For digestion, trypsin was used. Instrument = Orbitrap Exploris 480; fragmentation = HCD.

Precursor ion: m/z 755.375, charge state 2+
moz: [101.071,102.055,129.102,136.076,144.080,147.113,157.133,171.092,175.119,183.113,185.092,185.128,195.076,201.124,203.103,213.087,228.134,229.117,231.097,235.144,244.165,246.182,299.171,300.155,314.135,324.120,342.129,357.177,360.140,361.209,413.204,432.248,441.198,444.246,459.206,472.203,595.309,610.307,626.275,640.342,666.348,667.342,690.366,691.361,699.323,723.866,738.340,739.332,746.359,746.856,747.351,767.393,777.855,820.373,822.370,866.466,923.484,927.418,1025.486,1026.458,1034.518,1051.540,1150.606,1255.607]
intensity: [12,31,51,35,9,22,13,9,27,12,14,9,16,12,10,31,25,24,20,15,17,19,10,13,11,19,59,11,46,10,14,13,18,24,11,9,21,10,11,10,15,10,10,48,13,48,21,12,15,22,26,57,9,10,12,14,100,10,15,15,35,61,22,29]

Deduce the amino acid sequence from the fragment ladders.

Since the precursor at m/z 755.375 has charge 2+, its neutral mass is 1508.735 Da.

The y series goes from the C-terminus, and its starting value is water plus a proton (19.018):
y1 147.113: +128.095 = K
y2 246.182: +99.069 = V
y3 361.209: +115.027 = D
y4 432.248: +71.039 = A
y5 595.309: +163.061 = Y
y6 666.348: +71.039 = A
y7 767.393: +101.045 = T
y8 866.466: +99.073 = V
y9 923.484: +57.018 = G
y10 1051.540: +128.056 = Q
y11 1150.606: +99.066 = V
How far from the last y ion to MH+? 359.14 = unidentified residues

b-ion series, N-terminus onward, starting at 1.007 (a proton):
b2 231.097: +230.090 = a gap, perhaps E + T, or M + V
b3 360.140: +129.043 = E
b4 459.206: +99.066 = V

Partial sequence: <gap 230.090>EVQGVTAYADVK.

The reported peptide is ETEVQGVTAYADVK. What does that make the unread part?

230.090: ET, 230.090 by calculation
The whole peptide comes to 1508.736 Da, against 1508.735 measured.

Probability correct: 0.99
Annotation:
ion	m/z
Imm-Q	101.07
a1	102.06
y1-H2O	129.10
Imm-Y	136.08
y1	147.11
internal VT-H2O	183.11
internal VT	201.12
a2	203.10
b2-H2O	213.09
internal VQ	228.13
internal EV	229.12
b2	231.10
y2	246.18
b3-H2O	342.13
internal EVQ	357.18
b3	360.14
y3	361.21
y4	432.25
b4-H2O	441.20
b4	459.21
y5	595.31
b6-H2O	626.28
y6	666.35
precursor-NH3^2+	746.86
precursor-NH3^2+ M+1	747.35
y7	767.39
y8	866.47
y9	923.48
y10-NH3	1034.52
y10	1051.54
y11	1150.61